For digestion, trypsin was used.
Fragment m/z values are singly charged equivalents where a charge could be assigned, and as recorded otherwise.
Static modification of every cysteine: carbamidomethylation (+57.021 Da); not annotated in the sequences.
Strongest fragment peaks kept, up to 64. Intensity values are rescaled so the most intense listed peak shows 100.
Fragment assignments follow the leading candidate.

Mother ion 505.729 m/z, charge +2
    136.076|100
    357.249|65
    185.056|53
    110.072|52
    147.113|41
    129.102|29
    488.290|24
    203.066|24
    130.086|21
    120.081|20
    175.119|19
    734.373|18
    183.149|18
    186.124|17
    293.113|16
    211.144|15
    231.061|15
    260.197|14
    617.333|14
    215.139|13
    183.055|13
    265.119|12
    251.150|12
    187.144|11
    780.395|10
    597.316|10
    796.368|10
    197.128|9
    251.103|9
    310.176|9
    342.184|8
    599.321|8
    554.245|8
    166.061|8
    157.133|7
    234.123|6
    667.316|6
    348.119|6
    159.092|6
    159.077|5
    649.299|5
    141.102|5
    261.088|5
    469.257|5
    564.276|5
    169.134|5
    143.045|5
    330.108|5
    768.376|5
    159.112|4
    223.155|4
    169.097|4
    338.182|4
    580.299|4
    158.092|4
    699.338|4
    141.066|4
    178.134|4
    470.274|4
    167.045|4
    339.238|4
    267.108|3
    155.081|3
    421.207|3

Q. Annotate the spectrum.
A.
y1 +K 147.11
y2 +L 260.20
y3 +P 357.25
y4 +M 488.29
y5 +E 617.33
y6 +Y 780.40
b2 +DD 231.06
y1-18 129.10
y1-17 130.09
y3-18 339.24
y5-18 599.32
a2 203.07
int. MPL 342.18
imm(Y) 136.08

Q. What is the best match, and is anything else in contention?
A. DDYEMPLK 0.99